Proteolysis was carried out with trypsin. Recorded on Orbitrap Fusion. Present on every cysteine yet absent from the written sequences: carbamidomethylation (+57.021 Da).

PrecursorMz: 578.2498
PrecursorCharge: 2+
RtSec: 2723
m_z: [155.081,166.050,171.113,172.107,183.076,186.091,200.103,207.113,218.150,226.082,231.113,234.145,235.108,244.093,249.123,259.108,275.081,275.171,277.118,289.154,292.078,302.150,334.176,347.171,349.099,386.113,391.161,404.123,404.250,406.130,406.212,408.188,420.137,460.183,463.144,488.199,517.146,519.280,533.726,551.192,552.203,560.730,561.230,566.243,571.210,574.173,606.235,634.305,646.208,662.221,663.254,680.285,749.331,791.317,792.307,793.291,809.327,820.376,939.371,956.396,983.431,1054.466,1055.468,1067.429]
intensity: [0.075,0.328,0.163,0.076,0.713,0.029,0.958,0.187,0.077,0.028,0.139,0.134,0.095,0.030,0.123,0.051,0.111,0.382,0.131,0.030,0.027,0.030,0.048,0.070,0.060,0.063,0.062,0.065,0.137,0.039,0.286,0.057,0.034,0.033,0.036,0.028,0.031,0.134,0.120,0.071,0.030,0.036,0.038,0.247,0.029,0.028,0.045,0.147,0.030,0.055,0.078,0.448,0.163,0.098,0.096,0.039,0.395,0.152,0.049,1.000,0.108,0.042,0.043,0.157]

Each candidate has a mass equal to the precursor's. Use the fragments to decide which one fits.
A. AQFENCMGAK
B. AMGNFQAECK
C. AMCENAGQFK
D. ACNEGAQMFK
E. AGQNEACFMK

A
Matching the b and y ions to the spectrum gives 9 for A, 0 for B, 0 for C, 0 for D and 0 for E.

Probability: 99%
Peaks accounted for:
m/z 172.107: a2
m/z 183.076: b2-NH3
m/z 200.103: b2
m/z 218.150: y2
m/z 226.082: EN-H2O internal
m/z 244.093: EN internal
m/z 249.123: FE-CO internal
m/z 259.108: FE-H2O internal
m/z 275.081: NC internal
m/z 275.171: y3
m/z 277.118: FE internal
m/z 292.078: CM internal
m/z 347.171: b3
m/z 349.099: CMG internal
m/z 386.113: ENC-H2O internal
m/z 391.161: FEN internal
m/z 404.123: ENC internal
m/z 406.212: y4
m/z 420.137: CMGA internal
m/z 463.144: NCMG internal
m/z 533.726: y9-H2O++
m/z 551.192: FENC internal
m/z 566.243: y5
m/z 663.254: y6-NH3
m/z 680.285: y6
m/z 791.317: y7-H2O
m/z 792.307: y7-NH3
m/z 809.327: y7
m/z 939.371: y8-NH3
m/z 956.396: y8
m/z 1067.429: y9-NH3